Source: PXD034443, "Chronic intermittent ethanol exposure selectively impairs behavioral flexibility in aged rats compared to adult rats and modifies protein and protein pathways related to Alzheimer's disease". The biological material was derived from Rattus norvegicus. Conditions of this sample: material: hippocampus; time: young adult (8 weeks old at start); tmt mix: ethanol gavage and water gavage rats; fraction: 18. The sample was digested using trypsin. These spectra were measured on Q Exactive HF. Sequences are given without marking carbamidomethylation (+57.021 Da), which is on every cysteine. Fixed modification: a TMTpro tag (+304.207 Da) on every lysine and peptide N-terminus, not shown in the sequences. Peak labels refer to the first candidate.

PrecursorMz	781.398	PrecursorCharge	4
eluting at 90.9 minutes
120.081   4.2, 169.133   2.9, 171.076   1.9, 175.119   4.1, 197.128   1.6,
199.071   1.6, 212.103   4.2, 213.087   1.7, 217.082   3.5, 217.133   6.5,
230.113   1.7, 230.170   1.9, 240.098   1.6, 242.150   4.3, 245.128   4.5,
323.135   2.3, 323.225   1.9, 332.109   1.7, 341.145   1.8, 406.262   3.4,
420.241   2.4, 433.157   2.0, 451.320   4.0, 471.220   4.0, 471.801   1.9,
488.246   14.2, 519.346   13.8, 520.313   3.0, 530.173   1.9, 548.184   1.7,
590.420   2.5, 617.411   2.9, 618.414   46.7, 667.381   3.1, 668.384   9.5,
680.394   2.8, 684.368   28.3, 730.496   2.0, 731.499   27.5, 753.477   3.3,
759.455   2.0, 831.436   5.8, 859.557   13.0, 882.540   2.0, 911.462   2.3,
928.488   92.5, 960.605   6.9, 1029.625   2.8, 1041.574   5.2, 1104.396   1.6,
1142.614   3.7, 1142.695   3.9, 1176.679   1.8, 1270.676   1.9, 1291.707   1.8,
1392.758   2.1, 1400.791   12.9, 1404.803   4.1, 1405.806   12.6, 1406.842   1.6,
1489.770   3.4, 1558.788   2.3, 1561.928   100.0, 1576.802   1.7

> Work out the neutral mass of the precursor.
Using (m/z − 1.00728) × 4, the mass is 3121.563 Da.

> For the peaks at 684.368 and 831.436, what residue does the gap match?
It works out to 147.068, which fits phenylalanine (F) (residue mass 147.068).

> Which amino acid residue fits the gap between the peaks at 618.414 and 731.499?
Gap: 113.085 | Match: leucine or isoleucine (L/I) | Residue mass: 113.084

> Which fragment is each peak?
175.12: y1+, 488.25: y4+, 684.37: y6+, 831.44: y7+, 928.49: y8+, 1041.57: y9+, 1142.61: y10+, 1270.68: y11+, 406.26: b1+, 519.35: b2+, 618.41: b3+, 731.50: b4+, 859.56: b5+, 960.61: b6+, 1176.68: b8+, 1291.71: b9+, 1392.76: b10+, 471.22: y4-NH3+, 911.46: y8-NH3+, 1029.63: b7-H2O+, 1489.77: b11-H2O+, 1576.80: b12-H2O+, 590.42: a3+, 169.13: int PV-CO, 197.13: int PV, 199.07: int SE-H2O, 212.10: int QT-H2O, 217.08: int SE, 217.13: int PF-CO, 230.11: int QT, 242.15: int LQ, 245.13: int PF, 332.11: int SED, 433.16: int TSED, 120.08: immonium F

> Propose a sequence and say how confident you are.
TLVLQTSEDTDSEEQTLPFPVPSER, probability 99%

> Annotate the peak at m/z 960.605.
The peak at m/z 960.605 is assigned to b6+, which represents the first 6 residues (TLVLQT), charge 1+.